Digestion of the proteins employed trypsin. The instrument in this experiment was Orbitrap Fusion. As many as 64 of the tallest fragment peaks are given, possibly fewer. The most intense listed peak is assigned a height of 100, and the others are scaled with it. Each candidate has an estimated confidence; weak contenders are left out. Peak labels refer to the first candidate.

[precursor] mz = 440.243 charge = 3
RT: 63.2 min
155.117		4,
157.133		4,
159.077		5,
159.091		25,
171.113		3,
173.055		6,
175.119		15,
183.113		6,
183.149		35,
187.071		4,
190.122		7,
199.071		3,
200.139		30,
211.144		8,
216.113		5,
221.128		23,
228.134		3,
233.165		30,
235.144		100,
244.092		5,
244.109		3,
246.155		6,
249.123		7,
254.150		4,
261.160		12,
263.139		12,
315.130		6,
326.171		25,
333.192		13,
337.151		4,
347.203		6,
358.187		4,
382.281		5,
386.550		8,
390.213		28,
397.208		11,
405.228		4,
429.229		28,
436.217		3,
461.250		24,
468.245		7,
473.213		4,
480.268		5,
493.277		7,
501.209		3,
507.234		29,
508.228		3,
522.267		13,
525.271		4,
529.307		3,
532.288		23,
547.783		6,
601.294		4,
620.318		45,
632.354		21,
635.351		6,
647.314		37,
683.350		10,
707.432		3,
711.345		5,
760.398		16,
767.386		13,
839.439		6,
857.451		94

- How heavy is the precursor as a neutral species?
  Multiplying (m/z − 1.00728) by 3 gives a neutral mass of 1317.707 Da.

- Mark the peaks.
  159.077: internal DA-CO | 159.091: W immonium | 171.113: internal VA | 183.149: internal PI-CO | 187.071: internal DA | 200.139: internal AK | 211.144: internal PI | 216.113: internal GW-CO | 235.144: a2 | 244.109: internal GW | 263.139: b2 | 315.130: internal DAAG | 326.171: internal PID | 333.192: y2 | 390.213: y3 | 397.208: internal PIDA | 429.229: y8^2 | 461.250: y4 | 468.245: internal PIDAA | 493.277: y9^2 | 532.288: y5 | 647.314: y6 | 760.398: y7 | 839.439: y8-H2O | 857.451: y8

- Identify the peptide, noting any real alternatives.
  #1 YVAKPIDAAGWK (0.99)

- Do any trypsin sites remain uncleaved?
  No, none.

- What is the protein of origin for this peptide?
  Oxidoreductase, FAD-binding protein (SPOA0208, Q5LL21, Ruegeria pomeroyi), residues 368 to 379.